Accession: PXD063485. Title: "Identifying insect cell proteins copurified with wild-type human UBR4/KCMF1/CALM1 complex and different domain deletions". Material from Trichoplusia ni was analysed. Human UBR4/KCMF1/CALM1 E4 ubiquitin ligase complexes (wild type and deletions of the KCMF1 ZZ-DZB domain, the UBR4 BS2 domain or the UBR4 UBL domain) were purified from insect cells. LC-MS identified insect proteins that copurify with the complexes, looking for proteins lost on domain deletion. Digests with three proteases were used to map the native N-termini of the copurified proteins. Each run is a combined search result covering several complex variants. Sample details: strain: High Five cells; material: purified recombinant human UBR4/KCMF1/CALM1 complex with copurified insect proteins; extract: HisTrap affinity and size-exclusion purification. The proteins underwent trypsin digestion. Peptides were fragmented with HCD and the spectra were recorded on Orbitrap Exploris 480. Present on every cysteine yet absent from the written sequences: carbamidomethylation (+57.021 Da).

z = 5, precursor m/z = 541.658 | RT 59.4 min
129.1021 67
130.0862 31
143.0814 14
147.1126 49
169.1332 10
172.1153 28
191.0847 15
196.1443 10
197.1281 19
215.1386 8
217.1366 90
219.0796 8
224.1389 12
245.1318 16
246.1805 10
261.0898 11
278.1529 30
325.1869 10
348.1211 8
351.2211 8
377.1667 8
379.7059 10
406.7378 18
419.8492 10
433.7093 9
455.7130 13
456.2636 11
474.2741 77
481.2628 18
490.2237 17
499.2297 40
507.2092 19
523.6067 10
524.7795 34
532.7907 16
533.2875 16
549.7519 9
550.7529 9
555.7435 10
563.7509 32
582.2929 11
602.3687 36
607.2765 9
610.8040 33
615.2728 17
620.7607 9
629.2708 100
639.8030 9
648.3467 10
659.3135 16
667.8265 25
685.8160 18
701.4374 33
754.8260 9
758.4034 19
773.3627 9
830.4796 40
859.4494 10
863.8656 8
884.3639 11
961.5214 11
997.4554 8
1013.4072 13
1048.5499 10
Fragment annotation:
* 147.1126 = y1
* 278.1529 = y2
* 474.2741 = y4
* 602.3687 = y5
* 701.4374 = y6
* 351.2211 = y6++
* 830.4796 = y7
* 961.5214 = y8
* 481.2628 = y8++
* 1048.5499 = y9
* 524.7795 = y9++
* 582.2929 = y10++
* 610.8040 = y11++
* 667.8265 = y12++
* 245.1318 = b2
* 773.3627 = b6
* 455.7130 = b7++
* 997.4554 = b8
* 499.2297 = b8++
* 629.2708 = b10++
* 419.8492 = b10+++
* 685.8160 = b11++
* 129.1021 = y1-H2O
* 130.0862 = y1-NH3
* 456.2636 = y4-H2O
* 406.7378 = y7-H2O++
* 659.3135 = y12-NH3++
* 490.2237 = b8-H2O++
* 555.7435 = b9-H2O++
* 620.7607 = b10-NH3++
* 863.8656 = b15-NH3++
* 217.1366 = a2
* 169.1332 = internal-PV-CO
* 191.0847 = internal-SM-CO
* 197.1281 = internal-PV
* 219.0796 = internal-SM
* 261.0898 = internal-ME
* 348.1211 = internal-SME
Proposed sequence: MIENERHSMELNGDSMEVKPVMK
Assignment confidence: 0.99
Alternatives: -
Mods: none
Elemental formula: C111H186N32O38S4
Theoretical neutral mass: 2703.2489 Da
Cleavages seen: 16 of 22
Taxon: Trichoplusia ni
Neutral mass: 2703.254 Da
Stretches of unproven order: M1-I2, E3-R6, M9-E10, P20-V21